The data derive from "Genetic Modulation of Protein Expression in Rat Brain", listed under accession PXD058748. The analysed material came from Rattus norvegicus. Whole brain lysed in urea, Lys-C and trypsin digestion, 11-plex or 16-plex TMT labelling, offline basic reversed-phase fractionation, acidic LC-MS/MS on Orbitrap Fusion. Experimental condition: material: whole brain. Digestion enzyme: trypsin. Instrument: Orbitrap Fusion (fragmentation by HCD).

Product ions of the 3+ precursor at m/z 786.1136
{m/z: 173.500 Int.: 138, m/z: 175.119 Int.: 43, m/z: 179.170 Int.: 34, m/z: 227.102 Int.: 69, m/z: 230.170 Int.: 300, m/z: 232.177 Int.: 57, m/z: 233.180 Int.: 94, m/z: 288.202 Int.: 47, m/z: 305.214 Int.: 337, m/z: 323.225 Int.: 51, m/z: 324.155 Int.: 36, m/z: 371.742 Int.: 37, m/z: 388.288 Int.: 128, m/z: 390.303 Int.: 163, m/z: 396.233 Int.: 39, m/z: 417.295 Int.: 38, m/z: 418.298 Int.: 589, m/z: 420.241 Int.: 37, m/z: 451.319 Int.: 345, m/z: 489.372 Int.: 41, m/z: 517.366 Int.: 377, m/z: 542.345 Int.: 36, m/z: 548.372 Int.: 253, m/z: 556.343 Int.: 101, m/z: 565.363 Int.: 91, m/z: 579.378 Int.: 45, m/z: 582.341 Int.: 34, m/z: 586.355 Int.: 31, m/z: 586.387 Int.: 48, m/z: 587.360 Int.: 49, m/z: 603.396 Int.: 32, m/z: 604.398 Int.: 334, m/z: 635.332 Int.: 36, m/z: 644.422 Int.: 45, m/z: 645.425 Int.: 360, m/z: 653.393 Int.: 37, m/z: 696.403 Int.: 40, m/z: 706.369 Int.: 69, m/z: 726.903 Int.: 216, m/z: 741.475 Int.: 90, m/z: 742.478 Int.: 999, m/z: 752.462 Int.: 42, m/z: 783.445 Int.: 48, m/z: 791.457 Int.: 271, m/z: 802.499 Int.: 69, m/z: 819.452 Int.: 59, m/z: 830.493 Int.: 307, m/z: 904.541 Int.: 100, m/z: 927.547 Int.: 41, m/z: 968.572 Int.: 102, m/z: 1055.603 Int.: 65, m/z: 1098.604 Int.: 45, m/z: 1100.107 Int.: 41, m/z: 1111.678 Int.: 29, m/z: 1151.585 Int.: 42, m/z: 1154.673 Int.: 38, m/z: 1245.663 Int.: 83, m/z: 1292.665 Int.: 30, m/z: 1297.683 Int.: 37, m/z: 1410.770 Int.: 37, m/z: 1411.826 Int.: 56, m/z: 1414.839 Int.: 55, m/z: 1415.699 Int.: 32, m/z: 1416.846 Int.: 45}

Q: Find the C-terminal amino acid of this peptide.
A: Lysine, K.

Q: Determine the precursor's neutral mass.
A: Applying (m/z − 1.00728) × 3 yields 2355.319 Da.

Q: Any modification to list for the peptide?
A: Yes, the peptide carries a TMTpro tag on the N-terminus, carbamidomethylation on C2, a TMTpro tag on K4 and a TMTpro tag on K12.

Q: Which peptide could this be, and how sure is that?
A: [+304.2071]-LC[+57.0215]TK[+304.2071]PEDLPENK[+304.2071] (near certain, 98%)

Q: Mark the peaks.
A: b1 418.298 | y1 451.319 | whole tag 305.214 | y4 791.457 | b7++ 726.903 | a1 390.303 | b4++ 556.343 | y5 904.541 | y2 565.363 | y8 1245.663 | b8++ 783.445 | y4++ 396.233 | b4 1111.678

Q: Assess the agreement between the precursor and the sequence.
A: The error is -4.2 ppm relative to the theoretical m/z of 786.1169.

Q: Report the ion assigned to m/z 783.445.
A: The ion observed at m/z 783.445 is b8++. It represents the first 8 residues (LCTKPEDL), charge 2+.